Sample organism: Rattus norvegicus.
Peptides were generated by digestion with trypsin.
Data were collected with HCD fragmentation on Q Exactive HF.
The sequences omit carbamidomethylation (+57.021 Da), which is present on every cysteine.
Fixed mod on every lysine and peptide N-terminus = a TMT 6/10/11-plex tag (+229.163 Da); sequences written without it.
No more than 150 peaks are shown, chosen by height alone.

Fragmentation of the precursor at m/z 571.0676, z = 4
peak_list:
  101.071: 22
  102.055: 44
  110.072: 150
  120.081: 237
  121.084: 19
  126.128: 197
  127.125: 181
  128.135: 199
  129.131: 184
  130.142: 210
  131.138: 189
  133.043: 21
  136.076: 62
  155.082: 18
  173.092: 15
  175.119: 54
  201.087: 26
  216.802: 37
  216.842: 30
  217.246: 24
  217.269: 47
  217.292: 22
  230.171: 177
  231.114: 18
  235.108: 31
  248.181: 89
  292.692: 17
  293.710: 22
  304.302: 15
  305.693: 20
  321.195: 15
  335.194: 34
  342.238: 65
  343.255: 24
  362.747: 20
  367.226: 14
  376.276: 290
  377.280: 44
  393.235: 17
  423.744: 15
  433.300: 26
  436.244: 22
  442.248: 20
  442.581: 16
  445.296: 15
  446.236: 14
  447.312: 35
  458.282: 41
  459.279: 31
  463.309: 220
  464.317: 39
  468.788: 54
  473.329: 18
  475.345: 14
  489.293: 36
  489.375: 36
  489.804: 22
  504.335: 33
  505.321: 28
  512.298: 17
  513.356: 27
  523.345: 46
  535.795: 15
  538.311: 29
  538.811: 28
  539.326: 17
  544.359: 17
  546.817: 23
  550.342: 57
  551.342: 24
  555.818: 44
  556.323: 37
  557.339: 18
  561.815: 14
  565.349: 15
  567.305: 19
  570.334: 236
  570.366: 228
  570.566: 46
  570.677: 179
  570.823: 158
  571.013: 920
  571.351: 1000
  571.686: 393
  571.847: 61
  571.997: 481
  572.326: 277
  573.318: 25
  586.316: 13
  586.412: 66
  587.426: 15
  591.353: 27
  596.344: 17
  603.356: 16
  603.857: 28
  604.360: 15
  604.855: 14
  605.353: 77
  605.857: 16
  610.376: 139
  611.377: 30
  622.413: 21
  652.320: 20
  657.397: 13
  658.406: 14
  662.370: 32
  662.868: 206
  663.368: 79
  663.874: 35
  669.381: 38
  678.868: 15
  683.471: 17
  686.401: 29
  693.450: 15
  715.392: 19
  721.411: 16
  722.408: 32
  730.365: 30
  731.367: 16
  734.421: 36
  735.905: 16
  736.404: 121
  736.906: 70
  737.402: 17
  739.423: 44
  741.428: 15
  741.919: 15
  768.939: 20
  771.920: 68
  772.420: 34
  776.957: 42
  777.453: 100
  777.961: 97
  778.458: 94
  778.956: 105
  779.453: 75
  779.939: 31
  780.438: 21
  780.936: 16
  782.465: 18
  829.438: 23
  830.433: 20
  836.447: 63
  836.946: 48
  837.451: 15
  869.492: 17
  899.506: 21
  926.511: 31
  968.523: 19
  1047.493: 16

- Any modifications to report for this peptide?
  Yes, this peptide has deamidation on N8.

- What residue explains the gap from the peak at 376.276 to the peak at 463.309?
  Delta = 87.033; match: serine (S) (residue mass 87.032).

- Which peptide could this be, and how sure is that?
  KHPDSSVN[Deamidated]FAEFSK (0.99)

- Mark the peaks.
  - 376.276: y1
- 120.081: immonium F
- 463.309: y2
- 130.142: tag reporter
- 662.868: b8 2+
- 128.135: tag reporter
- 126.128: tag reporter
- 131.138: tag reporter
- 129.131: tag reporter
- 127.125: tag reporter
- 230.171: cleaved tag
- 110.072: immonium H
- 610.376: y3
- 736.404: b9 2+
- 663.368: b8 2+ M+1
- 605.353: b7 2+
- 736.906: b9 2+ M+1
- 771.920: b10 2+
- 836.447: b11 2+
- 468.788: b4 2+
- 836.946: b11 2+ M+1
- 102.055: immonium E
- 377.280: y1 M+1
- 555.818: b6 2+
- 739.423: y4
- 556.323: b6 2+ M+1
- 663.874: b8 2+ M+2
- 772.420: b10 2+ M+1
- 235.108: FS internal
- 611.377: y3 M+1
- 201.087: AE internal
- 546.817: b6-H2O 2+
- 442.248: b8 3+
- 362.747: b2 2+
- 305.693: y3 2+
- 121.084: immonium F M+1
- 737.402: b9 2+ M+2
- 596.344: b7-H2O 2+
- 512.298: b5 2+
- 721.411: y4-H2O
- 442.581: b8 3+ M+1
- 605.857: b7 2+ M+1
- 837.451: b11 2+ M+2
- 587.426: b1
- 173.092: AE-CO internal
- 445.296: y2-H2O
- 586.316: y8 2+

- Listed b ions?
  b1, b2, b4, b5, b6, b7, b8, b9, b10 and b11.

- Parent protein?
  High mobility group protein B2 (Hmgb2, P52925), residues 30 to 43 (not unique: other genes encoding it, 3).